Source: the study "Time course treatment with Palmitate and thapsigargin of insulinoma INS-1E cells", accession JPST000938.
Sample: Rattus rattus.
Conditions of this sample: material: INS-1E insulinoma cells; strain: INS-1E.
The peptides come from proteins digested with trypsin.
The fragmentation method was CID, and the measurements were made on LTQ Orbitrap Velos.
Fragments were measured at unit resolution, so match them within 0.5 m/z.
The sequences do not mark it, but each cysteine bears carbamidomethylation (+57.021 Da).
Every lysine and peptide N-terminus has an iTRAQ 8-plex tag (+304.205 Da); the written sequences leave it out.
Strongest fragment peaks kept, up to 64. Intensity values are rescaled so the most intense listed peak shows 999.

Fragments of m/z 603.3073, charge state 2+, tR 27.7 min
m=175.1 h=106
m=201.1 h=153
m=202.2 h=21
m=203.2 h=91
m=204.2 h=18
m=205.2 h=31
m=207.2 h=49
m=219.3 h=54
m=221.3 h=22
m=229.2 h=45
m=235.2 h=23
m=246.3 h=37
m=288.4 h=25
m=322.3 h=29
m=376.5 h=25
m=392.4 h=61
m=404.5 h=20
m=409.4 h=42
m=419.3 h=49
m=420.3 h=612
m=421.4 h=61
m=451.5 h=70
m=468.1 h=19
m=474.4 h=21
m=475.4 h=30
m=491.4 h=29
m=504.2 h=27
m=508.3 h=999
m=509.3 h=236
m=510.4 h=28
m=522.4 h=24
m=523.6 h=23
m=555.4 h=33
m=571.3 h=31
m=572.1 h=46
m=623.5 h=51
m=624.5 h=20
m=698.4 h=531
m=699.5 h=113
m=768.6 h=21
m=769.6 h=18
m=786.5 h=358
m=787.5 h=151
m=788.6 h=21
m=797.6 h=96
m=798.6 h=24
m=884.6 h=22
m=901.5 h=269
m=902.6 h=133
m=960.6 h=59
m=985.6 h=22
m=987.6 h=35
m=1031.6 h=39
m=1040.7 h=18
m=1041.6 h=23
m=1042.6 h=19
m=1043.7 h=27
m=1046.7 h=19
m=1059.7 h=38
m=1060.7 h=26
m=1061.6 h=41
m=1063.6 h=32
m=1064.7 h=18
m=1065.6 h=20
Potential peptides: {"DYDVYAR": 0.99}
PTMs: only the fixed ones; Elemental formula: C47[13C]7H80N13[15N]O17; Theoretical neutral mass: 1204.6031 Da; Matched intensity: 67%; Bond coverage: 6 of 6; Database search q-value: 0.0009; Neutral mass: 1204.600 Da
Peak identities: y(1) (175.1), y(2)-NH3 (229.2), y(2) (246.3), y(3) (409.4), b(1) (420.3), b(1) iso1 (421.4), y(4)-NH3 (491.4), y(4) (508.3), y(4) iso1 (509.3), a(2) (555.4), y(5) (623.5), y(5) iso1 (624.5), b(3) (698.4), b(3) iso1 (699.5), y(6)-H2O (768.6), y(6) (786.5), y(6) iso1 (787.5), b(4) (797.6), b(4) iso1 (798.6), b(5) (960.6), b(6) (1031.6)